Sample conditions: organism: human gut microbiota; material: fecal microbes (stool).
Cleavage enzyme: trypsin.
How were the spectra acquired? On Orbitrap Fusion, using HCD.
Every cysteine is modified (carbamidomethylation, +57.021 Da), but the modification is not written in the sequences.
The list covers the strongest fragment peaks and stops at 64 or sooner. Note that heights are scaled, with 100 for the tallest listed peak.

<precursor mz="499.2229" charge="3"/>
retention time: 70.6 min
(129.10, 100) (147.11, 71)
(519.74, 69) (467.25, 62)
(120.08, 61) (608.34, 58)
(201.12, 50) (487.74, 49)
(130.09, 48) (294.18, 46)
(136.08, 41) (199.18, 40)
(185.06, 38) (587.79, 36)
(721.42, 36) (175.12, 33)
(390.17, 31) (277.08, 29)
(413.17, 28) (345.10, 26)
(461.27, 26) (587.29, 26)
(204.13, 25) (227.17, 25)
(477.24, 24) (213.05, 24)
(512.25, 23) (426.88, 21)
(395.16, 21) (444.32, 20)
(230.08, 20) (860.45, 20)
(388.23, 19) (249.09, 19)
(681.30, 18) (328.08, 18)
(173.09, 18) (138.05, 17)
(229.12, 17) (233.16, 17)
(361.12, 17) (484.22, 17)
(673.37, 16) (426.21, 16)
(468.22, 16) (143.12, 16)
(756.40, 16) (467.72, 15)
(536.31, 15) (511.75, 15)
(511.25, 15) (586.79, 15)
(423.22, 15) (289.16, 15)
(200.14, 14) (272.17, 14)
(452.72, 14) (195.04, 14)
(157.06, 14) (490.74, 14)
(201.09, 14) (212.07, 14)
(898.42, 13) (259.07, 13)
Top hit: DNDIAM[Oxidation]M[Oxidation]HLEFK
Match probability: 99%
Elemental formula: C63H98N16O22S2 | Precursor mass error: -1.0 ppm | Share of listed intensity explained: 36% | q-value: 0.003 | Observed mass: 1494.647 Da | Order taken from the database: D1-N2
Fragment ions:
(129.10, 100)[y1-18] (147.11, 71)[y1]
(519.74, 69)[y8^2] (467.25, 62)[?]
(120.08, 61)[imm(F)] (608.34, 58)[?]
(201.12, 50)[?] (487.74, 49)[y8-64^2]
(130.09, 48)[y1-17] (294.18, 46)[y2]
(136.08, 41)[?] (199.18, 40)[?]
(185.06, 38)[?] (587.79, 36)[?]
(721.42, 36)[?] (175.12, 33)[?]
(390.17, 31)[?] (277.08, 29)[?]
(413.17, 28)[?] (345.10, 26)[b3]
(461.27, 26)[?] (587.29, 26)[?]
(204.13, 25)[?] (227.17, 25)[?]
(477.24, 24)[?] (213.05, 24)[b2-17]
(512.25, 23)[?] (426.88, 21)[?]
(395.16, 21)[?] (444.32, 20)[?]
(230.08, 20)[b2] (860.45, 20)[?]
(388.23, 19)[?] (249.09, 19)[?]
(681.30, 18)[?] (328.08, 18)[b3-17]
(173.09, 18)[?] (138.05, 17)[?]
(229.12, 17)[?] (233.16, 17)[?]
(361.12, 17)[?] (484.22, 17)[y7^2]
(673.37, 16)[y5] (426.21, 16)[?]
(468.22, 16)[?] (143.12, 16)[?]
(756.40, 16)[y6-64] (467.72, 15)[?]
(536.31, 15)[y4] (511.75, 15)[?]
(511.25, 15)[?] (586.79, 15)[?]
(423.22, 15)[y3] (289.16, 15)[?]
(200.14, 14)[?] (272.17, 14)[?]
(452.72, 14)[?] (195.04, 14)[?]
(157.06, 14)[?] (490.74, 14)[?]
(201.09, 14)[?] (212.07, 14)[b2-18]
(898.42, 13)[?] (259.07, 13)[?]